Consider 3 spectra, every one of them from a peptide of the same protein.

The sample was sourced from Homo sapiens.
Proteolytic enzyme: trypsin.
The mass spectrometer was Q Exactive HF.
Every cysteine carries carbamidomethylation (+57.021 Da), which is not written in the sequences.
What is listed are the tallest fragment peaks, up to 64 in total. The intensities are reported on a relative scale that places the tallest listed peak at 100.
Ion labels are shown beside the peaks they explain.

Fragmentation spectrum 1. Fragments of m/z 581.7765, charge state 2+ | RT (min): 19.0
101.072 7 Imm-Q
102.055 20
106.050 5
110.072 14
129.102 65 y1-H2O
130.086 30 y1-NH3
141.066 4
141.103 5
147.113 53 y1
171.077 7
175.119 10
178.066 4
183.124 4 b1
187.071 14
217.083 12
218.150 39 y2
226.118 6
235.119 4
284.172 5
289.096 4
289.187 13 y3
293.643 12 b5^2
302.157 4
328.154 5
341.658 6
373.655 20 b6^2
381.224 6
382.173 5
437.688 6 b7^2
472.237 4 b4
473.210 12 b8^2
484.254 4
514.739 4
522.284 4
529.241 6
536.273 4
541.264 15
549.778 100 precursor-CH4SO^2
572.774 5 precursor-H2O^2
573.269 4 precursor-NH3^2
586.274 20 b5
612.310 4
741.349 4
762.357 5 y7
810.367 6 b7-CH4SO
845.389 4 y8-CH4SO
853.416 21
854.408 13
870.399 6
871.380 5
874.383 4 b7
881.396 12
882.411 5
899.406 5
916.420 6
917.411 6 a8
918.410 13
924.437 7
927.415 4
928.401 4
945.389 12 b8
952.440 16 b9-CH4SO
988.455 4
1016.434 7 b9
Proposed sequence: [+26.0157]-RAM[+15.9949]ANCQAAK
ID confidence: 85%
Other candidates: none found

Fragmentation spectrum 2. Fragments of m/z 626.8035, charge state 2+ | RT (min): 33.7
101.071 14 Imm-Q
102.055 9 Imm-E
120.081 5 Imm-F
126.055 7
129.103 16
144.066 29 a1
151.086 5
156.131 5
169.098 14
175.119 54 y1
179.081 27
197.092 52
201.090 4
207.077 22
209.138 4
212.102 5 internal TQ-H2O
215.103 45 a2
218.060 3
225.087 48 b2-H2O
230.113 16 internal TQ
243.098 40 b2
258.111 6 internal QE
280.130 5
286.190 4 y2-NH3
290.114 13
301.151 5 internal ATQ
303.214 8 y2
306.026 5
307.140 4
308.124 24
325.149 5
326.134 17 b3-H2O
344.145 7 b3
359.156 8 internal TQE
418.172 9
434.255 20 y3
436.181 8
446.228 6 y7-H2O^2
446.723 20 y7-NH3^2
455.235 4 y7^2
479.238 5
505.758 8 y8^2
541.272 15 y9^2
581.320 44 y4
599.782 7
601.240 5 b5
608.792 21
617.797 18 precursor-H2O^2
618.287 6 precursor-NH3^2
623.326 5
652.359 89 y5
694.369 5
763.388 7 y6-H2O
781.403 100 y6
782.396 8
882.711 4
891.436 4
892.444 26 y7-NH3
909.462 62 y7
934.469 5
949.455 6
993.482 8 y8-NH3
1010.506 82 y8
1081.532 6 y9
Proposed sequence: [+42.0106]-EATQEAFMKR
ID confidence: 85%
Other candidates: none found

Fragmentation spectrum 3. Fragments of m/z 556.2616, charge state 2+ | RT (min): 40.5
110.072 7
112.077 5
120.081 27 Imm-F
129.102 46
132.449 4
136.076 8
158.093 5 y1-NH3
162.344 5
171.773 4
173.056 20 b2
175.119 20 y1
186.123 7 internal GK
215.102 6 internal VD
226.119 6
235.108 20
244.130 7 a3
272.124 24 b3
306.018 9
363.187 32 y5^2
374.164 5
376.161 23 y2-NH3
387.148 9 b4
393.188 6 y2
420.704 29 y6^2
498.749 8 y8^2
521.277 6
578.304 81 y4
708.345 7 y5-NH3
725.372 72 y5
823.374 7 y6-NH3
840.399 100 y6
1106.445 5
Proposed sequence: DGVDFGKW[+31.9898]R
ID confidence: 90%
Other candidates: none found

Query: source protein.
Fructose-bisphosphate aldolase B (ALDOB, P05062).

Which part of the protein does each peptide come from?
DGVDFGKWR (141-149), EATQEAFMKR (322-331), RAMANCQAAK (331-340).

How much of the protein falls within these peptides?
Out of 364 residues, 28; that is 8%.